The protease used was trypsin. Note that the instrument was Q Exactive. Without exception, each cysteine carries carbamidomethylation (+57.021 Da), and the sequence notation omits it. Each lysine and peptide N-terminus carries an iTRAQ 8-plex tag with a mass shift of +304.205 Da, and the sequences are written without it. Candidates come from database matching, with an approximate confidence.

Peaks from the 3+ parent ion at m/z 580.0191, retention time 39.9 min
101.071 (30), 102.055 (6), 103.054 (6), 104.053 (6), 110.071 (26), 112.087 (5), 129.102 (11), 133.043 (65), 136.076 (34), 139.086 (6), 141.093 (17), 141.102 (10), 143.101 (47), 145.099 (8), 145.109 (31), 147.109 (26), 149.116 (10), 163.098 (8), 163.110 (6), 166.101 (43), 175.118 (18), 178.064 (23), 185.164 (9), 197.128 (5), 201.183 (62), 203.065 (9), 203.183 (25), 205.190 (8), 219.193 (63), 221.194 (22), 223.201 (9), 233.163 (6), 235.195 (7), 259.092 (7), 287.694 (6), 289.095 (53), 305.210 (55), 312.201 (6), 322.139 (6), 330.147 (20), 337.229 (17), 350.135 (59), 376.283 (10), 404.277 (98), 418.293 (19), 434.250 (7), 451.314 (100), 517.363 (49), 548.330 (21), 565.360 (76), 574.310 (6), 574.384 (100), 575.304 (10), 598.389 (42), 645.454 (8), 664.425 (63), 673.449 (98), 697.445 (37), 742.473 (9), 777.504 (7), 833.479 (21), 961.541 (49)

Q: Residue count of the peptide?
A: Length: 10 residues.

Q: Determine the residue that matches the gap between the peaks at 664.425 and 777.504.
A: Peak-to-peak difference 113.079; matches leucine or isoleucine (L/I), residue mass 113.084.

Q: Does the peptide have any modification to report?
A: No modification to report.

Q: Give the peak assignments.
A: imm(Q) 101.07, imm(C(cam)) 133.04, int CQ 289.10, whole tag 305.21, a1 376.28, b1 404.28, y1 451.31, b2 517.36, y2-NH3 548.33, y2 565.36, b3 574.38, a4 645.45, y3 664.43, b4 673.45, y4 777.50, b5 833.48, b6 961.54

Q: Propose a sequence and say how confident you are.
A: VIGVCQLVNK, 99%

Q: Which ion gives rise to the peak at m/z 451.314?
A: mz=451.314; ion=y1; description=the last residue (K), charge 1+

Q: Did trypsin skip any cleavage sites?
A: The peptide contains none.

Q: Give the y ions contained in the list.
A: y1, y2, y3 and y4.